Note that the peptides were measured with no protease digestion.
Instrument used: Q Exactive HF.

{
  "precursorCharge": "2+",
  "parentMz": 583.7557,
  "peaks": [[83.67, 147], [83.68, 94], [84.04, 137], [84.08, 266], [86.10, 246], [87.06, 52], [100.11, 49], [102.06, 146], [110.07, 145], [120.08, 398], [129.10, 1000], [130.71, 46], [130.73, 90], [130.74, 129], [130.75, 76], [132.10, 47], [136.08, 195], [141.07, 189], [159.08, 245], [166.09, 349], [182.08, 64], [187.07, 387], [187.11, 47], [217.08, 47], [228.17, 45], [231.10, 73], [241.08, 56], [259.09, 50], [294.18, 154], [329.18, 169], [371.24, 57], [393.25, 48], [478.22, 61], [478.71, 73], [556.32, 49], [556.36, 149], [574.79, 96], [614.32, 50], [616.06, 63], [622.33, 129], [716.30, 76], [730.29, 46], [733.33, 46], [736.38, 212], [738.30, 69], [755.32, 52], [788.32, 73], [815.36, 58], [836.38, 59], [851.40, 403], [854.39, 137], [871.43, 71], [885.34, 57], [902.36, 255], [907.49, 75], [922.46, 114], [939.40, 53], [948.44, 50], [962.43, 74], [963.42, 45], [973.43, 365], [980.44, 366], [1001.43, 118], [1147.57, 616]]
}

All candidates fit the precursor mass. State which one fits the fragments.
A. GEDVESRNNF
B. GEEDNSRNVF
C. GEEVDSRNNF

The answer is B.

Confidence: firm
Explained peaks:
y7+ 851.40
imm F 120.08
b2+ 187.07
y8+ 980.44
a9+ 973.43
y1+ 166.09
b8+ 902.36
a2+ 159.08
y6+ 736.38
imm E 102.06
imm E-H2O 84.04
y5+ 622.33
b9+ 1001.43
y8-H2O+ 962.43
b7+ 788.32
b8-NH3+ 885.34
imm N 87.06
y8-NH3+ 963.42